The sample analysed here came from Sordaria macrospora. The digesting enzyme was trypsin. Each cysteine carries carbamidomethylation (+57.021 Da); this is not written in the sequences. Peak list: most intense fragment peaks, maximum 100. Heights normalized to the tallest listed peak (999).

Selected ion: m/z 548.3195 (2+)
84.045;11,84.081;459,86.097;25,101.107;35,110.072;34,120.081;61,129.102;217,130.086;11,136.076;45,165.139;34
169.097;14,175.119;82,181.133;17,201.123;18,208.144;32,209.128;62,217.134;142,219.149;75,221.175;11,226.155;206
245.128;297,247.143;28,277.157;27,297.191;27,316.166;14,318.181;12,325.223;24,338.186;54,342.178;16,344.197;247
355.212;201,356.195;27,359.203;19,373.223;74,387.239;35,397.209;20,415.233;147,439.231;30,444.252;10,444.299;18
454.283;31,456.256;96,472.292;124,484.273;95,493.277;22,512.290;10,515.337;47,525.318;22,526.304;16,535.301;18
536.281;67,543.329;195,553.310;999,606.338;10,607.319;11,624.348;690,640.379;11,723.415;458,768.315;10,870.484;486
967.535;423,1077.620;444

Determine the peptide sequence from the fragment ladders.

Neutral precursor mass: 1094.624 Da, from m/z 548.3195 at charge 2+.

Reading the y ions from the C-terminus, with water plus a proton (19.018) as the start:
y1 175.119: +156.101 = R
y3 359.203: +184.084 = a gap consistent with P + S
y4 456.256: +97.053 = P
y5 553.310: +97.054 = P
y6 624.348: +71.038 = A
y7 723.415: +99.067 = V
y8 870.484: +147.069 = F
y9 967.535: +97.051 = P
Taking the last y ion from MH+ leaves 128.10 = K

In the b series, reading runs from the N-terminus and begins at a proton (1.007):
b2 226.155: +225.148 = a gap consistent with K + P
b3 373.223: +147.068 = F
b4 472.292: +99.069 = V
b5 543.329: +71.037 = A
b6 640.379: +97.050 = P

What the steps support is KPFVAPP<184.084>R; they leave the rest open.

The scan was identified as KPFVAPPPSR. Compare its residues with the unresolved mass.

184.084 = PS (calculated 184.085)
Calculated mass 1094.624 Da; observed 1094.624 Da.

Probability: 99%
Labelled peaks:
ion	m/z
y1	175.119
y3	359.203
y4	456.256
y5	553.310
y5 2+	277.157
y6	624.348
y7	723.415
y8	870.484
y9	967.535
y9 2+	484.273
b2	226.155
b3	373.223
b4	472.292
b5	543.329
b6	640.379
y3-NH3	342.178
y4-NH3	439.231
y5-H2O	535.301
y5-NH3	536.281
y6-H2O	606.338
y6-NH3	607.319
b2-H2O	208.144
b2-NH3	209.128
b3-H2O	355.212
b3-NH3	356.195
b4-H2O	454.283
b5-H2O	525.318
b5-NH3	526.304
a1	101.107
a4	444.299
a5	515.337
internal-AP	169.097
internal-PF-CO	217.134
internal-FV-CO	219.149
internal-PF	245.128
internal-FV	247.143
internal-FVA	318.181
internal-PFV	344.197
internal-PFVA	415.233
internal-PFVAP	512.290
immonium K-NH3	84.081
immonium F	120.081